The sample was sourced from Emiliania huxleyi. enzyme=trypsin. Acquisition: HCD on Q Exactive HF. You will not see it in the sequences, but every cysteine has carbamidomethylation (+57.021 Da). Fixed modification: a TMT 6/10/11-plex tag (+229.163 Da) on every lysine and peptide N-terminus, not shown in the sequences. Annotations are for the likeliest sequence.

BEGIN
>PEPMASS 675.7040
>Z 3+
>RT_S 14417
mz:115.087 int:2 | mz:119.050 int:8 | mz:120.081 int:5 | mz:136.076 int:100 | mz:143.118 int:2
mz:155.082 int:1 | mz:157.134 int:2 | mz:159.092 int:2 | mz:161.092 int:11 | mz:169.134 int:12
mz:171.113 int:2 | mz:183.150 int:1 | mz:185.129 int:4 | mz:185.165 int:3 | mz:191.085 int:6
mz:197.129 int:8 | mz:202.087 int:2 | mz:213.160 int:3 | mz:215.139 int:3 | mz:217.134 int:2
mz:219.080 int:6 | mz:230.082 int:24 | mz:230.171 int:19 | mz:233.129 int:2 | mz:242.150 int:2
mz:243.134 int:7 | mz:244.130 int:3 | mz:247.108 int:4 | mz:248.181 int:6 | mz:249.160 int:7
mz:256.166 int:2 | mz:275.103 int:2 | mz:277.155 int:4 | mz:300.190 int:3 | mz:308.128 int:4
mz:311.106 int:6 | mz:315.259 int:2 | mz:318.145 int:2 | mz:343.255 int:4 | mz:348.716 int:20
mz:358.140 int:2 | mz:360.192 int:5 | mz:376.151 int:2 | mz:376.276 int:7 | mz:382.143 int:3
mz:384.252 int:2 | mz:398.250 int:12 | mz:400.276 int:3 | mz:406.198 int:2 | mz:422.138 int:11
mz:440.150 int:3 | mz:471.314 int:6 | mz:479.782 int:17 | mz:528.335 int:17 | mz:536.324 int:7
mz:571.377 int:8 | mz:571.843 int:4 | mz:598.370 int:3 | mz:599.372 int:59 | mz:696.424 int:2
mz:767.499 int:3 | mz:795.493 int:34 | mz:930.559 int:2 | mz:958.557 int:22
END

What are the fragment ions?
- 161.092: y2
- 308.128: y3
- 343.255: b1
- 400.276: b2
- 471.314: b3
- 528.335: b4
- 599.372: b5
- 696.424: b6
- 795.493: b7
- 958.557: b8
- 244.130: y3-CH4SO
- 315.259: a1
- 571.377: a5
- 767.499: a7
- 930.559: a8
- 143.118: internal AV-CO
- 157.134: internal LA-CO
- 169.134: internal PV-CO
- 171.113: internal AV
- 185.129: internal LA
- 185.165: internal VL-CO
- 191.085: internal M[Oxidation]A-CO
- 197.129: internal PV
- 213.160: internal VL
- 215.139: internal LE-CO
- 219.080: internal M[Oxidation]A
- 242.150: internal AAV
- 243.134: internal LE
- 249.160: internal YL-CO
- 256.166: internal LAA
- 277.155: internal YL
- 311.106: internal YM[Oxidation]
- 360.192: internal PVY
- 382.143: internal YM[Oxidation]A
- 406.198: internal LEY
- 422.138: internal EYM[Oxidation]-H2O
- 440.150: internal EYM[Oxidation]
- 136.076: Y immonium
- 230.171: whole tag

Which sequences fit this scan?
IGAGAPVYLAAVLEYM[Oxidation]AA
Assignment confidence: 0.99

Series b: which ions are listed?
b1, b2, b3, b4, b5, b6, b7 and b8.

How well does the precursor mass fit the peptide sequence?
The expected m/z is 675.7025, making the error +2.3 ppm.